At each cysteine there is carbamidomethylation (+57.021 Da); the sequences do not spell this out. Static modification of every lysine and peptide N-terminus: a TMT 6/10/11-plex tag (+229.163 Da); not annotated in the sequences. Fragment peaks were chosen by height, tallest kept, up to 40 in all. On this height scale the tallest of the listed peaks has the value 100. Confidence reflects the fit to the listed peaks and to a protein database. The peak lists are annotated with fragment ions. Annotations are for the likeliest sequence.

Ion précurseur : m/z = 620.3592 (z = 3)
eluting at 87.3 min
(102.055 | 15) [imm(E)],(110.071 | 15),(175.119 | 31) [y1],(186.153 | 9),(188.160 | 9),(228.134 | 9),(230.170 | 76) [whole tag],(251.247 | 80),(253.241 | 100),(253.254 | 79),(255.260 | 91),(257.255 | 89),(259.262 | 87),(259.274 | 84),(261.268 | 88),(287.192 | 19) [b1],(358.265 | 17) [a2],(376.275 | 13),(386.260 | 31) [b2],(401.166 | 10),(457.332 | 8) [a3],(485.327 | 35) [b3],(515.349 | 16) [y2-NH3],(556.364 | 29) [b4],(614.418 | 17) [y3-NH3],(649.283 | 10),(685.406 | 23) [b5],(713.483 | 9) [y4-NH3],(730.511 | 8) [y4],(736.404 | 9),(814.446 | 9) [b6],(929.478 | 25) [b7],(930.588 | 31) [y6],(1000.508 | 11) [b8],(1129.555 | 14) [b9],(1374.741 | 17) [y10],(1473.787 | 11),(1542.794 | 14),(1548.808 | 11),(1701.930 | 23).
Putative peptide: GVVAEEDAEVVKR 0.99
Molecular formula: C75[13C]8H141N19[15N]2O26 | Error: -0.4 ppm | Bonds covered: 10 of 12 | Neutral mass: 1858.056 Da | Stretches of unproven order: V10-K12

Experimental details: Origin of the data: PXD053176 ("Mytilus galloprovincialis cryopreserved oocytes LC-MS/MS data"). Sample species: Mytilus galloprovincialis. Sample conditions: material: oocytes; multiplexed conditions: seawater control, DMSO 1.5 M, ethylene glycol 1.5 M, each cryoprotectant with flash freezing or monitored slow freezing; fraction: 3. The proteins were cleaved with trypsin. Data were collected on LTQ Orbitrap Elite.